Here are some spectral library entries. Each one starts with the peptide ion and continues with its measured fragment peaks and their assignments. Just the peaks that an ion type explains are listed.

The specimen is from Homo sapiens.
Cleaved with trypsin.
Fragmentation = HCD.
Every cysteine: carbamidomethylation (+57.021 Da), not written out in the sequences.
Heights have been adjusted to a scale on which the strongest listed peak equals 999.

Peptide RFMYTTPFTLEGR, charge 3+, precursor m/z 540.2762
pic 575.32 / 999 y5+
pic 819.45 / 976 y7+
pic 722.39 / 558 y6+
pic 681.33 / 490 b5-H2O+
pic 800.38 / 490 b6+
pic 120.08 / 337 F immonium
pic 772.39 / 334 a6+
pic 217.14 / 332 int. PF-CO
pic 474.27 / 325 y4+
pic 435.22 / 321 b3+
pic 136.08 / 303 Y immonium
pic 232.14 / 267 y2+
pic 361.19 / 261 y3+
pic 782.38 / 258 b6-H2O+
pic 598.29 / 251 b4+
pic 245.13 / 215 int. PF
pic 699.34 / 205 b5+
pic 175.12 / 173 y1+
pic 570.29 / 156 a4+
pic 410.22 / 146 y7++
pic 704.38 / 142 y6-H2O+
pic 215.14 / 104 int. TL
pic 802.41 / 101 y7-NH3+
pic 671.35 / 87 a5+
pic 346.18 / 85 int. TPF
pic 1044.52 / 74 b8+
pic 187.15 / 51 int. TL-CO
pic 158.09 / 45 y1-NH3+
pic 391.69 / 44 b6-H2O++
Estimated probability: 0.99

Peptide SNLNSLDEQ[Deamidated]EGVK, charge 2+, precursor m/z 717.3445
pic 202.08 / 999 b2+
pic 1005.47 / 653 y9+
pic 173.13 / 525 int. SL-CO
pic 805.35 / 457 y7+
pic 1119.51 / 438 y10+
pic 918.44 / 381 y8+
pic 201.12 / 198 int. SL
pic 303.20 / 197 y3+
pic 315.17 / 197 b3+
pic 690.33 / 195 y6+
pic 1232.59 / 111 y11+
pic 1102.50 / 100 y10-NH3+
pic 185.06 / 99 b2-NH3+
pic 1101.51 / 93 y10-H2O+
pic 228.13 / 92 int. NL
pic 147.11 / 79 y1+
pic 298.14 / 74 b3-NH3+
pic 432.25 / 73 y4+
pic 551.26 / 60 y10-H2O++
pic 183.11 / 59 int. SL-H2O
pic 200.14 / 43 int. NL-CO
Estimated probability: 0.99

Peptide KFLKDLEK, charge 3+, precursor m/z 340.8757
pic 129.10 / 999 y1-H2O+
pic 120.08 / 615 F immonium
pic 504.27 / 516 y4+
pic 632.36 / 373 b5+
pic 130.09 / 317 y1-NH3+
pic 147.11 / 308 y1+
pic 259.15 / 296 b2-NH3+
pic 258.14 / 286 y2-H2O+
pic 389.24 / 266 y3+
pic 201.12 / 253 int. DL-CO
pic 745.45 / 151 b6+
pic 486.26 / 146 y4-H2O+
pic 276.15 / 127 y2+
pic 446.76 / 122 y7++
pic 357.21 / 119 int. LKD
pic 372.23 / 104 b3-NH3+
pic 229.12 / 101 int. DL
pic 614.35 / 93 y5-H2O+
pic 244.13 / 84 int. KD
pic 335.20 / 77 precursor-NH3+++
pic 308.18 / 72 b5-NH3++
pic 242.19 / 65 int. LK
pic 371.25 / 60 b3-H2O+
pic 615.35 / 56 b5-NH3+
pic 487.25 / 55 y4-NH3+
pic 215.14 / 51 int. LE-CO
pic 358.16 / 46 int. DLE
pic 243.13 / 38 int. LE
pic 438.25 / 32 y7-NH3++
pic 316.69 / 22 b5++
pic 364.72 / 21 b6-NH3++
Estimated probability: 0.99